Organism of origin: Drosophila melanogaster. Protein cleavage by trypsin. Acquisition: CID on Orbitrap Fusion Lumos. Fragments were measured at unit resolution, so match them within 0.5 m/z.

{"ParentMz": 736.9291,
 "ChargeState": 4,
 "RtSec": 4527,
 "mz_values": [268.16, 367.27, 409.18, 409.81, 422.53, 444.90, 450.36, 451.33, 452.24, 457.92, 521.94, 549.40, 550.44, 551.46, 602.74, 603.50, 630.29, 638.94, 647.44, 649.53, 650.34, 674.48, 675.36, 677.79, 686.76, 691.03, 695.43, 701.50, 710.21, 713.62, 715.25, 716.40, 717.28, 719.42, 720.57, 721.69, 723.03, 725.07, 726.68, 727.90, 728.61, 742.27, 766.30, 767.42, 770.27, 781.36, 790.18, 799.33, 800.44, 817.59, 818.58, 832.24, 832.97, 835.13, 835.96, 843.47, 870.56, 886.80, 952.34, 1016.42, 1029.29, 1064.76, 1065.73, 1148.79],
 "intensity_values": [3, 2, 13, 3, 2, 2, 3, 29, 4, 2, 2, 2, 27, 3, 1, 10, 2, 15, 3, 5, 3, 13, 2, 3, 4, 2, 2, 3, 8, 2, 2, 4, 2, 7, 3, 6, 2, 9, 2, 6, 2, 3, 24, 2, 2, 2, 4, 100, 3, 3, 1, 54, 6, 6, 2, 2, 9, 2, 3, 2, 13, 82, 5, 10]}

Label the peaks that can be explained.
y1+ +K(+304.21) (451.33), y2+ +V (550.44), y3+ +V (649.53), y5+ +PA (817.59), y5++ (409.18), y16++ (952.34), b4+ (647.44), b9++ (603.50), b10++ +A (638.94), b11++ +A (674.48), b18++ (1029.29), b19++ +A (1064.76), b21++ +PA (1148.79), y13++ or b14-H2O++ (799.33), y15++ or y6-H2O+ (870.56), y1+ M+1 (452.24), y2+ M+1 (551.46), y3+ M+1 (650.34), y5+ M+1 (818.58)

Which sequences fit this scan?
1. (+304.21)-TVAAPVAQYAAPAVAHYAAPAVVK(+304.21) (confidence 99%)

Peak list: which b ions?
b4, b9, b10, b11, b18, b19 and b21.